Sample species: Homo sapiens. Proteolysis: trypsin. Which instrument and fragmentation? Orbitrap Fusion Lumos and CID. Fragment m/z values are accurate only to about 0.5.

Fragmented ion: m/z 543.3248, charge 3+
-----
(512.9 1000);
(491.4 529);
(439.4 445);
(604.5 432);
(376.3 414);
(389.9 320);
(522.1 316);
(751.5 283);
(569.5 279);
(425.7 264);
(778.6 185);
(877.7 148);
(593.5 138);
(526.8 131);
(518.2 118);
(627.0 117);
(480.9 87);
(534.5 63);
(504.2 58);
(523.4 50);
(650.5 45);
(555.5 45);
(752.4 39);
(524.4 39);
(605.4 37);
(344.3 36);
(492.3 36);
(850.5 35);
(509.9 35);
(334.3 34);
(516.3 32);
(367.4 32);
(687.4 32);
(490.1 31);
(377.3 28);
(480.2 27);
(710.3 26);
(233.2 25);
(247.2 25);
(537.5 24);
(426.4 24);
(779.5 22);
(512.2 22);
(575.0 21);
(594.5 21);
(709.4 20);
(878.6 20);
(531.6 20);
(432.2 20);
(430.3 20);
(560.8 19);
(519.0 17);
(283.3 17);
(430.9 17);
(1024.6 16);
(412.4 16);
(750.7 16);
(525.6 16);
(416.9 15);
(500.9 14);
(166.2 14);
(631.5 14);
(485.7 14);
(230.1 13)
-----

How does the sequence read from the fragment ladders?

A neutral mass of 1626.953 Da follows from the precursor at m/z 543.3248 with charge 3+.

y ladder from the C-terminus, baseline water + proton = 19.018:
y1 376.3: +357.3 = K(+229.16)
y2 491.4: +115.1 = D
y3 604.5: +113.1 = L/I
y4 751.5: +147.0 = a mass that would fit F, or M(+15.99)
y5 850.5: +99.0 = V
Subtract the last y ion from the whole peptide (MH+): 777.5 = a stretch that the mass alone does not identify

b series (read from the N-terminus; start 1.007, a proton):
b1 367.4: +366.4 = H with the terminal +229.16
b3 593.5: +226.1 = maybe E + P, or L/I + L/I; order not shown
b4 650.5: +57.0 = G
b5 778.6: +128.1 = Q
b6 877.7: +99.1 = V
b7 1024.6: +146.9 = a mass that would fit F, or M(+15.99)
From the end of the b ladder to the whole peptide (MH+, less water): 585.3 = a stretch that the mass alone does not identify

Together the steps give (+229.16)-H[226.1 Da]GQV[146.9 Da]LDK(+229.16), with each open stretch written as its mass. Mass does not tell L from I, so L stands for either.

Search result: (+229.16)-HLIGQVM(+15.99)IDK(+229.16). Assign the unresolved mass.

- LI: calculated 226.168, observed 226.1
- M(+15.99): calculated 147.035, observed 146.9
Total: 1626.953 Da calculated, 1626.953 Da from the precursor.

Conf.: 99%
Interpreted peaks: y1 376.3, y2 491.4, y3 604.5, y4 751.5, y5 850.5, y5 2+ 425.7, y6 2+ 490.1, y7 2+ 518.2, y8 2+ 575.0, b1 367.4, b3 593.5, b4 650.5, b5 778.6, b5 2+ 389.9, b6 877.7, b6 2+ 439.4, b7 1024.6, b7 2+ 512.9, b8 2+ 569.5, b9 2+ 627.0, y6-H2O 2+ 480.9, y1 iso1 377.3, y2 iso1 492.3, b3 iso1 594.5, y3 iso1 605.4, y4 iso1 752.4, b5 iso1 779.5, b6 iso1 878.6